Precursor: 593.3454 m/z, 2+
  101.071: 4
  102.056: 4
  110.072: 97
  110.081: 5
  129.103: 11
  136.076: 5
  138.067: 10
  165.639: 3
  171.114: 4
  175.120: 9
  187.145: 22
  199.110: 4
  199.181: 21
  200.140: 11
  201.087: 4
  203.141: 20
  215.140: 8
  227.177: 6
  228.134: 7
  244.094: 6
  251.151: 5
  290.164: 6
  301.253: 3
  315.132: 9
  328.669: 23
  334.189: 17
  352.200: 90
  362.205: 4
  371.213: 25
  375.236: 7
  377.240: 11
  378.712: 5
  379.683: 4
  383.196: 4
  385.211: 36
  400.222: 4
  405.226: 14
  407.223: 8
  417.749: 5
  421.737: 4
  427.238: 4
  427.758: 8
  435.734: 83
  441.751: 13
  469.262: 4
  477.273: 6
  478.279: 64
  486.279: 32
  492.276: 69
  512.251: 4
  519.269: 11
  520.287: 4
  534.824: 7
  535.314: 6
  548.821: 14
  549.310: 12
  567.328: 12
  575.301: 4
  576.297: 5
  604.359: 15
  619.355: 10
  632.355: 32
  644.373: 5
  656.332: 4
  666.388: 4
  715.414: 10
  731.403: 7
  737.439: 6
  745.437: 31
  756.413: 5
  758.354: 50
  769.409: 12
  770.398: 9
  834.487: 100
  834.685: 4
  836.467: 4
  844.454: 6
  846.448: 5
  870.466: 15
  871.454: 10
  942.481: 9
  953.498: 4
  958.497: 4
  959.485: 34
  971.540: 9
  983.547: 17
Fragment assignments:
y(2) +LA	203.141
y(6)	567.328
y(7) +V	666.388
y(8) +A	737.439
y(9) +P	834.487
y(9)²⁺	417.749
y(10) +H	971.540
y(10)²⁺	486.279
b(2) +TL	215.140
b(3) +H	352.200
b(5) +PA	520.287
b(6) +V	619.355
b(7) +H	756.413
b(7)²⁺	378.712
b(8)²⁺ +G	407.223
b(9) +G	870.466
b(9)²⁺	435.734
b(10) +I	983.547
b(10)²⁺	492.276
b(11)²⁺ +L	548.821
b(3)-H2O	334.189
a(2)	187.145
internal AV	171.114
internal IL-CO	199.181
internal IL	227.177
internal GGI	228.134
internal LH	251.151
internal HPAV	405.226
internal PAVHGG	519.269
imm(H)	110.072
Peptide matches: {"TLHPAVHGGILA": "high, 99%"}
Chemical formula: C54H88N16O14
Theoretical neutral mass: 1184.6666 Da
Error: +8.1 ppm
Measured neutral mass: 1184.676 Da
Cleavage: one end was not made by the enzyme

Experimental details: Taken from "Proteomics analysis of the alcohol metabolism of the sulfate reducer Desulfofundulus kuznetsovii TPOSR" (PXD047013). The sample under study is from Desulfofundulus sp. TPOSR. Conditions of this sample: strain: TPOSR (DSM 110707); genome: GCF_011393055.1; material: cells; treatment: lactate (20 mM) as electron donor; time: mid-exponential phase. Proteins were proteolysed with trypsin. How were the spectra acquired? On Orbitrap Exploris 480, using HCD.